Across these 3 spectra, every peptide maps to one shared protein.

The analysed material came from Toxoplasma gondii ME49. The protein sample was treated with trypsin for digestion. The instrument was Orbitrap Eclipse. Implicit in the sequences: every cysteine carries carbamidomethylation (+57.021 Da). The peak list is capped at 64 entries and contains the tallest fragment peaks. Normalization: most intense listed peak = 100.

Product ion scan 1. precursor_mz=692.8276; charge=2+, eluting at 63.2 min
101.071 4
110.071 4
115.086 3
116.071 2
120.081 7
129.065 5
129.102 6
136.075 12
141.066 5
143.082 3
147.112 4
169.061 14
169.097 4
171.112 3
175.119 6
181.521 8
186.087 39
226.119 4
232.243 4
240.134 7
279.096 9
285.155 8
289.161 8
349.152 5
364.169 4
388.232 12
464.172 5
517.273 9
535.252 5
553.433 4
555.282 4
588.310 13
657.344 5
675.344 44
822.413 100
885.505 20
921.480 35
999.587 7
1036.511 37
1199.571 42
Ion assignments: 101.071 imm. Q, 120.081 imm. F, 136.075 imm. Y, 169.061 b2-NH3, 175.119 y1, 186.087 b2, 279.096 internal YD, 289.161 y3, 349.152 b3, 388.232 y4, 464.172 b4, 517.273 y5, 588.310 y6, 675.344 y7, 822.413 y8, 921.480 y9, 1036.511 y10, 1199.571 y11
Putative IDs:
1) GQYDVFSAEVGGR, probability 0.99

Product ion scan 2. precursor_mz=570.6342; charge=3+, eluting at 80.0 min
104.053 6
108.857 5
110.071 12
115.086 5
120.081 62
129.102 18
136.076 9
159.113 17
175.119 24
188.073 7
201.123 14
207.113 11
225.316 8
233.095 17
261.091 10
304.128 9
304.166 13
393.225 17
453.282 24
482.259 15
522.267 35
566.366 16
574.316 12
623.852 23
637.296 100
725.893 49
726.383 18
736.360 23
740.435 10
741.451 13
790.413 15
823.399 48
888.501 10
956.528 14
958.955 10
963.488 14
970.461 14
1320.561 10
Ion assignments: 120.081 imm. F, 175.119 y1, 201.123 internal LS, 393.225 y3, 453.282 b5, 522.267 y4, 566.366 b6, 637.296 y5, 736.360 y6, 740.435 b8, 823.399 y7, 956.528 b10-H2O, 970.461 y8
Putative IDs:
1) KGGPLLSSFSVDEFAR, probability 0.99

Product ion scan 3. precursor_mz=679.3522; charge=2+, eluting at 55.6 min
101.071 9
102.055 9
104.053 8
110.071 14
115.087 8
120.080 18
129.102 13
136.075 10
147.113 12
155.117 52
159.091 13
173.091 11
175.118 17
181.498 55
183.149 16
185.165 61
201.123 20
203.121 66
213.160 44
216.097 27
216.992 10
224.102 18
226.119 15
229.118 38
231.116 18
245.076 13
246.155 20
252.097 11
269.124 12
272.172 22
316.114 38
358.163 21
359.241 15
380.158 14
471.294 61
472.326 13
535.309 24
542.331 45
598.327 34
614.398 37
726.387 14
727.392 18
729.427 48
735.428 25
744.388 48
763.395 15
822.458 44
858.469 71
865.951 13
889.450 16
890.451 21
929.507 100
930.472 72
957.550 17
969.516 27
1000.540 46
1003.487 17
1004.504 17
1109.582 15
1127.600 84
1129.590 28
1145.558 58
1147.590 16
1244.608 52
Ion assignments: 102.055 imm. E, 175.118 y1, 201.123 a2, 229.118 b2, 246.155 y2, 316.114 internal DEA, 358.163 b3, 359.241 y3, 472.326 y4, 614.398 y6, 729.427 y7, 858.469 y8, 929.507 y9, 1000.540 y10, 1129.590 y11, 1244.608 y12
Putative IDs:
1) IDEAAEDAAIIAR, probability 0.99

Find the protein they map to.
Uncharacterized protein (TGME49_254300, S8FDG7).